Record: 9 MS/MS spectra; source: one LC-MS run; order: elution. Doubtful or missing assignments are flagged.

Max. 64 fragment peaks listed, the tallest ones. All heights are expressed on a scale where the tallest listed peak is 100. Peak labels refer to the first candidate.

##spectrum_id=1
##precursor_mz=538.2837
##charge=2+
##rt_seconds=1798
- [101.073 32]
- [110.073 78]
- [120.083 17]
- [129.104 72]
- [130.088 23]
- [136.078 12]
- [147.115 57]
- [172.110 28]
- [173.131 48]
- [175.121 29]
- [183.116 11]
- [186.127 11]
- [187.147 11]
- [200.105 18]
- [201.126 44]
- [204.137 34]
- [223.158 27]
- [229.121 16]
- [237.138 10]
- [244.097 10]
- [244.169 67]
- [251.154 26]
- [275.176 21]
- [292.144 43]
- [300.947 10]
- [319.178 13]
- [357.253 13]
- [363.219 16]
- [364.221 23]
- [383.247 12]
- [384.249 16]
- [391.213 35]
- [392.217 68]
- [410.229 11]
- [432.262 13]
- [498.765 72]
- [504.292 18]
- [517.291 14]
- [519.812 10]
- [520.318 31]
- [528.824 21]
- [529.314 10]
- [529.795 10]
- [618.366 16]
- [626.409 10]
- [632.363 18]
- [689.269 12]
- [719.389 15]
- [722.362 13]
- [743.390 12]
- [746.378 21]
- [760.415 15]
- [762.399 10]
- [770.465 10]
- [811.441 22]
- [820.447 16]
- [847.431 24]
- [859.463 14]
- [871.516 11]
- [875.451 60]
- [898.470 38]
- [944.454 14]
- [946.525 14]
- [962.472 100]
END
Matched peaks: 101.073: imm(Q), 129.104: y1-H2O, 130.088: y1-NH3, 147.115: y1, 173.131: a2, 183.116: b2-H2O, 201.126: b2, 244.169: y2, 357.253: y3, 504.292: y4, 743.390: y6-NH3, 760.415: y6, 811.441: y7-CH4SO, 898.470: y8-CH4SO, 944.454: y8-H2O, 962.472: y8
Call: ISDQQM[Oxidation]LPK
Reliability: almost certain, 99%
Mods: oxidation on M6 | Theoretical neutral mass: 1074.5379 Da | Share of listed intensity explained: 36% | Source protein: Extracellular solute-binding protein (C122C_0553, A0A9Q3XTF9)

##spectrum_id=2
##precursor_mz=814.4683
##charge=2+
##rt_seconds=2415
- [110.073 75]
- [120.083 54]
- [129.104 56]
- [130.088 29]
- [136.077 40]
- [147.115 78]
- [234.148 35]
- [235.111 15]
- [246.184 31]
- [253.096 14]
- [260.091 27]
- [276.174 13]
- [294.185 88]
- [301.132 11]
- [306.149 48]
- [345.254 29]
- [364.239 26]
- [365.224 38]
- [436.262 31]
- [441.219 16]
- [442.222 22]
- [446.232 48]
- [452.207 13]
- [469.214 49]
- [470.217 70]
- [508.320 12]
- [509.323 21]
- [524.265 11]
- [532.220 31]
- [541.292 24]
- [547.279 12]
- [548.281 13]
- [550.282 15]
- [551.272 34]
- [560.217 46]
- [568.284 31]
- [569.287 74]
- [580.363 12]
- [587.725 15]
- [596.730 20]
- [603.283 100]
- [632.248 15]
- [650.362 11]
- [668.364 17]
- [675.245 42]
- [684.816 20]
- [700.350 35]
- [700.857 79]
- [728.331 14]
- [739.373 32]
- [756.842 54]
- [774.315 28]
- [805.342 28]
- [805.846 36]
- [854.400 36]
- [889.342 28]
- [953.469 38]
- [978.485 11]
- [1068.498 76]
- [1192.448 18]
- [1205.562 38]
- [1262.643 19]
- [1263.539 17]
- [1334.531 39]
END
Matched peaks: no ion series assigned
Call: no confident match

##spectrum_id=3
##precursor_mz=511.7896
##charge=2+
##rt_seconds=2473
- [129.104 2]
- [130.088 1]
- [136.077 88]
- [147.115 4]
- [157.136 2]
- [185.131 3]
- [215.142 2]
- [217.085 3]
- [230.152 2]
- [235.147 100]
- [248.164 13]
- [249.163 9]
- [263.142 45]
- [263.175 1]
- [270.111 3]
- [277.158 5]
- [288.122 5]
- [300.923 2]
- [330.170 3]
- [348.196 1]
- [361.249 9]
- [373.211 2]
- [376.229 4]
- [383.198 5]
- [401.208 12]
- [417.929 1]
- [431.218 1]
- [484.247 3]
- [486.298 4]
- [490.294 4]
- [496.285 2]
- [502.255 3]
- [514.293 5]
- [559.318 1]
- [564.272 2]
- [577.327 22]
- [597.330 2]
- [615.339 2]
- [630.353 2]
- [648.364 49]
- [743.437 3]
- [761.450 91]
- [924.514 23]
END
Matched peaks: no ion series assigned
Call: unassigned

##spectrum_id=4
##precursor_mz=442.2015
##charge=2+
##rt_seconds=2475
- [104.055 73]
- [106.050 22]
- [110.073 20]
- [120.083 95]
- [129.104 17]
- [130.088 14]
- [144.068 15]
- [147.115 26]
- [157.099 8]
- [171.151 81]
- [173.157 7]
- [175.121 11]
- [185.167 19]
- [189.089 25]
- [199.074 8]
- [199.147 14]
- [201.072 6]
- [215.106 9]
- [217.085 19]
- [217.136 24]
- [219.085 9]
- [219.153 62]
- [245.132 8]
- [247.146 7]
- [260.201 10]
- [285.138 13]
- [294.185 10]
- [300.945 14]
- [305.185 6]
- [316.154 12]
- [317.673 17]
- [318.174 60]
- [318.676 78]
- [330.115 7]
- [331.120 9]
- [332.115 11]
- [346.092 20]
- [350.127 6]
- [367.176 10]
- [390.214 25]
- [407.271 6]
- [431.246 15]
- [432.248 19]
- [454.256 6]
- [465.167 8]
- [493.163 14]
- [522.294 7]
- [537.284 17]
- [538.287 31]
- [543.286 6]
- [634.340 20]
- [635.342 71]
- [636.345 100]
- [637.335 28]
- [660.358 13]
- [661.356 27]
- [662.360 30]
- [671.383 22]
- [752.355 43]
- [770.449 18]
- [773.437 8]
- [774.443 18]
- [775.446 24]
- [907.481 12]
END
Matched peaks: 104.055: imm(M), 120.083: imm(F), 129.104: y1-H2O, 130.088: y1-NH3, 147.115: y1, 219.085: a2, 260.201: y2, 407.271: y3, 522.294: y4, 752.355: y6
Call: MDDDFIK
Reliability: highly likely, 90%
Mods: none | Theoretical neutral mass: 882.3793 Da | Share of listed intensity explained: 20%

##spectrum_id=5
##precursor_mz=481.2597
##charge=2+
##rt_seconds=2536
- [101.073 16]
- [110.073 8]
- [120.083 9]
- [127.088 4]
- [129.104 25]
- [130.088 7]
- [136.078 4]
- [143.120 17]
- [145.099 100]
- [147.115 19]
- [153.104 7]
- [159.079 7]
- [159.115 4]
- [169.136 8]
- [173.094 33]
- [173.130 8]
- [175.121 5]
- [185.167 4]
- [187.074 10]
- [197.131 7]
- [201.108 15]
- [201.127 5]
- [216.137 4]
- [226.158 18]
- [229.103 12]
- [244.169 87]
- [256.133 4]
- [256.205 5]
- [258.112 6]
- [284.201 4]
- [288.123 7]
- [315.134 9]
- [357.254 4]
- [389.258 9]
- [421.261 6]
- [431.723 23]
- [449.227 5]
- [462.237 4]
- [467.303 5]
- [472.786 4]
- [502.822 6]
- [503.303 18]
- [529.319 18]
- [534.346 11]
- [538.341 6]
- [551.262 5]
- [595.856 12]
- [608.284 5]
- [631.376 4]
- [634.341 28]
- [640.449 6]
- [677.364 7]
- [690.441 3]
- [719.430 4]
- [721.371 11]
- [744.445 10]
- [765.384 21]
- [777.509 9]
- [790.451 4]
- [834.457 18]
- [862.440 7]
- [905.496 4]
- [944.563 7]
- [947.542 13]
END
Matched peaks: 120.083: imm(F), 129.104: y1-H2O, 130.088: y1-NH3, 147.115: y1, 169.136: a2, 197.131: b2, 431.723: y7^2, 765.384: y6, 862.440: y7
Call: VPENLDFK
Reliability: less likely, 25%

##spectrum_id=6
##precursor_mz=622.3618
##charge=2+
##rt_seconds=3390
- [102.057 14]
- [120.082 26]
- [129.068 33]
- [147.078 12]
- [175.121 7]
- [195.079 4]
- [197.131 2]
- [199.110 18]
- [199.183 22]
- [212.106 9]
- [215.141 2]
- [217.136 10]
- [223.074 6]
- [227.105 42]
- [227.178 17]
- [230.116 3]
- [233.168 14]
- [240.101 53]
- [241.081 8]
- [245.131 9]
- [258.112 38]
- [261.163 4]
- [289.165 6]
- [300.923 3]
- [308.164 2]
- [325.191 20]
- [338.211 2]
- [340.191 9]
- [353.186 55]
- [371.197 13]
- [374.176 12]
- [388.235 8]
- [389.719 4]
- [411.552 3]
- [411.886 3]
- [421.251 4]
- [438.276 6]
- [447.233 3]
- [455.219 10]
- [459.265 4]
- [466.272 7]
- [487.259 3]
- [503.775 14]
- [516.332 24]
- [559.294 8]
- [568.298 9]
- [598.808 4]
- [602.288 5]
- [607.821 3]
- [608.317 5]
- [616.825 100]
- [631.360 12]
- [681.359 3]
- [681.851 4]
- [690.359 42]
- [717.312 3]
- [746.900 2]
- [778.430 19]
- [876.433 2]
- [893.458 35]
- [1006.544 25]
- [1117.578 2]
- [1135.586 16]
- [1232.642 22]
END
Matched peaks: no ion series assigned
Call: unidentified

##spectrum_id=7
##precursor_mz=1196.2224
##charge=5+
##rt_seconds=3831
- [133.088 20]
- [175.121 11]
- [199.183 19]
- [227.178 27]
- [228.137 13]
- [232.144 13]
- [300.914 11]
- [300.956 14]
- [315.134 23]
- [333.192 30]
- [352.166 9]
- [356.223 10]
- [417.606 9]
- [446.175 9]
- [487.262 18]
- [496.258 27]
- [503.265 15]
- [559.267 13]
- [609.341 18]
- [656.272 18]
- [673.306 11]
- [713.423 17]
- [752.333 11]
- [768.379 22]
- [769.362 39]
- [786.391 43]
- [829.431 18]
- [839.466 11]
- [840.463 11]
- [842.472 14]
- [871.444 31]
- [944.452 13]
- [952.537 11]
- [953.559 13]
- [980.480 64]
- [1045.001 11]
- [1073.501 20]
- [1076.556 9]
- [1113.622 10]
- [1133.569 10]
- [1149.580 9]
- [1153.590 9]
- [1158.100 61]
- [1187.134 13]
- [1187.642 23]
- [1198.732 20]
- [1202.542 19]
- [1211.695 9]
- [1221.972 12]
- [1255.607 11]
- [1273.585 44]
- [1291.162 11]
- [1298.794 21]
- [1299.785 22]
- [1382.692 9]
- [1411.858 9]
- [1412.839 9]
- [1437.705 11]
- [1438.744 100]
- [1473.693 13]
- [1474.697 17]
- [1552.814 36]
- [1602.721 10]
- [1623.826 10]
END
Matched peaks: no ion series assigned
Call: no reliable match

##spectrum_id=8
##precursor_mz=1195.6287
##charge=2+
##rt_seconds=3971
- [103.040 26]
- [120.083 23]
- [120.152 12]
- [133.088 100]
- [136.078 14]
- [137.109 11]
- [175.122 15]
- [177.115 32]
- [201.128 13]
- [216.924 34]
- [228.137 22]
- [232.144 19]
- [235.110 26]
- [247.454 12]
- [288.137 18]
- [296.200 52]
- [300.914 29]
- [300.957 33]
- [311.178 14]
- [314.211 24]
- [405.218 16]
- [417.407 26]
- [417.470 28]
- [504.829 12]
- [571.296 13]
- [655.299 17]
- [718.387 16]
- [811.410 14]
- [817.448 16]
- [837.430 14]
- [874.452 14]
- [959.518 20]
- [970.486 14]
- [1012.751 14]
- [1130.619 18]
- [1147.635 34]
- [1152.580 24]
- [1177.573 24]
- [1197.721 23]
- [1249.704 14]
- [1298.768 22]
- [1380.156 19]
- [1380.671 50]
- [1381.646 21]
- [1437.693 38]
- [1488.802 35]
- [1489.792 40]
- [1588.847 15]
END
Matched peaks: no ion series assigned
Call: none found

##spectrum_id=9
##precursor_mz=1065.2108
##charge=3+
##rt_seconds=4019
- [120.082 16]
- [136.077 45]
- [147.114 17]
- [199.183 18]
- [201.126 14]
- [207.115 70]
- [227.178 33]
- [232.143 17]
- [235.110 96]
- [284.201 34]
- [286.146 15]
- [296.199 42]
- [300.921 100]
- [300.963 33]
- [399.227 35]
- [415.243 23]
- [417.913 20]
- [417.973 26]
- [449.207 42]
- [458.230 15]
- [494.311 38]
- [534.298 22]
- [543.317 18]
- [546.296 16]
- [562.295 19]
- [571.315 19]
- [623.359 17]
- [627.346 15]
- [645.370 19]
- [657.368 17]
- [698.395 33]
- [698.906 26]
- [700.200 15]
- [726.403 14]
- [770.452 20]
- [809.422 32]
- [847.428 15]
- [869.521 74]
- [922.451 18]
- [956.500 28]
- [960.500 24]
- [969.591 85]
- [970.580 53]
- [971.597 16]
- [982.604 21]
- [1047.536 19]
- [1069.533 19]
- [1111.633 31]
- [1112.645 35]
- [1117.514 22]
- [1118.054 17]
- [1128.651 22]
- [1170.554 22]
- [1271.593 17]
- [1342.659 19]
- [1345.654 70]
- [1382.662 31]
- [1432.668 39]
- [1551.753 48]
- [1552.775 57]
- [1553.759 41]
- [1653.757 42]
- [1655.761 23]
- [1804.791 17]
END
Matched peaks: 120.082: imm(F), 136.077: imm(Y), 147.114: y1, 207.115: a2, 235.110: b2, 284.201: internal ALV, 399.227: internal IVDA, 449.207: b4, 494.311: y4, 534.298: a5, 562.295: b5, 623.359: y5, 809.422: y7, 847.428: b8, 956.500: y8, 960.500: b9, 1345.654: y11, 1432.668: y12, 1552.775: y28-H2O^2
Call: AYVDIVDALVFVGGQDVSPEYFGEEPHLK
Reliability: highly likely, 90%
Mods: none | Theoretical neutral mass: 3192.5655 Da | Share of listed intensity explained: 36%

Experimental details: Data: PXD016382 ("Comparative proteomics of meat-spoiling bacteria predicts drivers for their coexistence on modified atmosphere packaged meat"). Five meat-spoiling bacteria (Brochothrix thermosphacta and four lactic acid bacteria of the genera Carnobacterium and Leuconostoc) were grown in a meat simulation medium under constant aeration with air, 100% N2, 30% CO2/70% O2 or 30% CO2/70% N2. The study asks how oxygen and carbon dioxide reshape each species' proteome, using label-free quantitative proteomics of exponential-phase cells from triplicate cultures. Sample details: material: bacterial cells; medium: meat simulation medium; time: exponential growth phase. The peptides result from digestion with trypsin. Spectra were acquired by HCD fragmentation; the instrument was Q Exactive HF-X.